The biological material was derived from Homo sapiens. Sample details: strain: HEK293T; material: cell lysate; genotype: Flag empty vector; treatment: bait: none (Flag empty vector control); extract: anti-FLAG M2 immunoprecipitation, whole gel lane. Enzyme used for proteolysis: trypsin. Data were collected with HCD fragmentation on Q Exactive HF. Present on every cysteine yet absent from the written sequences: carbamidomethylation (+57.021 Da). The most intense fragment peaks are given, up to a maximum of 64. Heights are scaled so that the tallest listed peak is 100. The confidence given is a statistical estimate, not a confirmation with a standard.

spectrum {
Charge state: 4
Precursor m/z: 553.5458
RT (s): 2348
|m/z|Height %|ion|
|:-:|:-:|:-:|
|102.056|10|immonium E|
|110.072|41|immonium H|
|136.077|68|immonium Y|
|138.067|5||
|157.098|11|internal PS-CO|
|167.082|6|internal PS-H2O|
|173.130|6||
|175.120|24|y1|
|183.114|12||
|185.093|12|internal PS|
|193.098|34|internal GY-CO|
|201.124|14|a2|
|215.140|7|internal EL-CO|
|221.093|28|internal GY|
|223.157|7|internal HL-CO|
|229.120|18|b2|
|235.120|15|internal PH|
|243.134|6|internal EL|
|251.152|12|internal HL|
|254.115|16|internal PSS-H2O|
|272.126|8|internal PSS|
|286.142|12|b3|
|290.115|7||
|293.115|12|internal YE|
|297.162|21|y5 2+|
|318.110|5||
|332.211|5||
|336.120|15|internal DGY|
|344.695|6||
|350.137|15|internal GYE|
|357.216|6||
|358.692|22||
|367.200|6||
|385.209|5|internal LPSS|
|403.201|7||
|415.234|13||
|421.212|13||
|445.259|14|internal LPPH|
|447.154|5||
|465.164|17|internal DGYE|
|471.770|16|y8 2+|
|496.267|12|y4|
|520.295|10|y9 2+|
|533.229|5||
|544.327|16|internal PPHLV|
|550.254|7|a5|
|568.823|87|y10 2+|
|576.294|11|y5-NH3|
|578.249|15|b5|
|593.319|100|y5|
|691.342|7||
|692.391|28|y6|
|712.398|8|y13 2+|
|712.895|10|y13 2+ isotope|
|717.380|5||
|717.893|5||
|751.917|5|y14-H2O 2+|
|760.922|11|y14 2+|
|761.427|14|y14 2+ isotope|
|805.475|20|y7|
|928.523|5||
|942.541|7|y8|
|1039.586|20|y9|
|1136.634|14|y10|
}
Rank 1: LDGYELPSSLPPHLVPPSHR [secure, 99%]
Modified residues: none
Chemical formula: C101H155N27O29
Protein: EH domain-containing protein 4 (EHD4, Q9H223)
Protein's organism: Homo sapiens